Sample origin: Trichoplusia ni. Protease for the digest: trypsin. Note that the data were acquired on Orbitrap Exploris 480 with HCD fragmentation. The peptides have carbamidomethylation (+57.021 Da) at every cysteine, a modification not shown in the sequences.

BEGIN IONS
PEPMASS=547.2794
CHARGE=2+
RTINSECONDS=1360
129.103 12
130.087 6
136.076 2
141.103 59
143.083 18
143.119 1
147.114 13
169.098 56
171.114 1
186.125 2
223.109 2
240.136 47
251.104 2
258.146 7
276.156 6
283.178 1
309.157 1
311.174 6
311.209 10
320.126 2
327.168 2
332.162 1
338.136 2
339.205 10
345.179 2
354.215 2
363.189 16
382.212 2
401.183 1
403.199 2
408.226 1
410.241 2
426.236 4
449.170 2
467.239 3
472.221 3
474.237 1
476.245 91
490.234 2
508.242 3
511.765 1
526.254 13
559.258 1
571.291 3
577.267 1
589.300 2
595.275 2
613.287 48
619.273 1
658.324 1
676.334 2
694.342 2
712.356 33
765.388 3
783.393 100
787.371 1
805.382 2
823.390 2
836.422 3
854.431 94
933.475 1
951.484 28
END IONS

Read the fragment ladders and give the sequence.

Precursor neutral mass is 1092.544 Da (m/z 547.2794, charge state 2+).

The y ladder begins at 19.018 (water plus a proton) and is read from the C-terminus:
y1 147.114: +128.096 = K
y2 276.156: +129.042 = E
y3 363.189: +87.033 = S
y4 526.254: +163.065 = Y
y5 613.287: +87.033 = S
y6 712.356: +99.069 = V
y7 783.393: +71.037 = A
y8 854.431: +71.038 = A
y9 951.484: +97.053 = P
Whole peptide (MH+) minus the last y ion: 142.07 = perhaps A + A

b ladder, starting at 1.007 for a proton, read from the N-terminus:
b2 143.083: +142.076 = perhaps A + A
b3 240.136: +97.053 = P
b4 311.174: +71.038 = A
b5 382.212: +71.038 = A

What the steps support is <142.076>PAAVSYSEK; they leave the rest open.

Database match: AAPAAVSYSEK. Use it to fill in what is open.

- AA: calculated 142.074, observed 142.076
The peptide's calculated mass is 1092.545 Da.

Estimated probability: 0.99
Peak annotations:
y1-H2O: 129.103
y1-NH3: 130.087
Imm-Y: 136.076
internal-AP-CO: 141.103
b2: 143.083
internal-AV-CO: 143.119
y1: 147.114
internal-AP: 169.098
internal-AV: 171.114
internal-SY-CO: 223.109
b3: 240.136
internal-SY: 251.104
y2-H2O: 258.146
y2: 276.156
a4: 283.178
b4: 311.174
internal-SYS-H2O: 320.126
internal-SYS: 338.136
internal-PAAV: 339.205
y3-H2O: 345.179
a5: 354.215
y3: 363.189
b5: 382.212
internal-PAAVS: 426.236
y9-H2O^2+: 467.239
y9^2+: 476.245
y4-H2O: 508.242
y10^2+: 511.765
y4: 526.254
internal-PAAVSY: 589.300
y5-H2O: 595.275
y5: 613.287
y6-H2O: 694.342
y6: 712.356
y7-H2O: 765.388
y7: 783.393
y8-H2O: 836.422
y8: 854.431
y9-H2O: 933.475
y9: 951.484